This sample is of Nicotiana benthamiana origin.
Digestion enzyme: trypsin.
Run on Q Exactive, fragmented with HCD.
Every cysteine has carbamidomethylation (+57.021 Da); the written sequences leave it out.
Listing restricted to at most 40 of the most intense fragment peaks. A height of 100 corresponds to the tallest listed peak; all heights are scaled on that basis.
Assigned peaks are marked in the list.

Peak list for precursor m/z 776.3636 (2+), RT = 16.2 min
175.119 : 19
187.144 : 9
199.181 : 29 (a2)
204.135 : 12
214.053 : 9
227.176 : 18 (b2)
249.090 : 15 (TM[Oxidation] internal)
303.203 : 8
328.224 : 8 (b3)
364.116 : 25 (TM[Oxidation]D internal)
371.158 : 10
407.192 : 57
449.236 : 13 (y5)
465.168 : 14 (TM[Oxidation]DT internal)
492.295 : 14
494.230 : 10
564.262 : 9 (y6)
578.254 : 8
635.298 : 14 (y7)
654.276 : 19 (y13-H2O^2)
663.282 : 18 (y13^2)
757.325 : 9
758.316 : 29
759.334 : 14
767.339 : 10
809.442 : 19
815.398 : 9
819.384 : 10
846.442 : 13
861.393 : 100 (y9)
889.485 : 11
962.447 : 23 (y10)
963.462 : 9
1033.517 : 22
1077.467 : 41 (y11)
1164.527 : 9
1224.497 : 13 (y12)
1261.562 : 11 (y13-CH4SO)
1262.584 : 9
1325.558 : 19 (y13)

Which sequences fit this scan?
LITM[Oxidation]DTPEADGSSAK, probability 99%

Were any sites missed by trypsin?
Missed cleavages: none.

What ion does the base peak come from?
Ion: y9. m/z: 861.393. Corresponds to the last 9 residues (PEADGSSAK), charge 1+.

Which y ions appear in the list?
y5, y6, y7, y9, y10, y11, y12 and y13.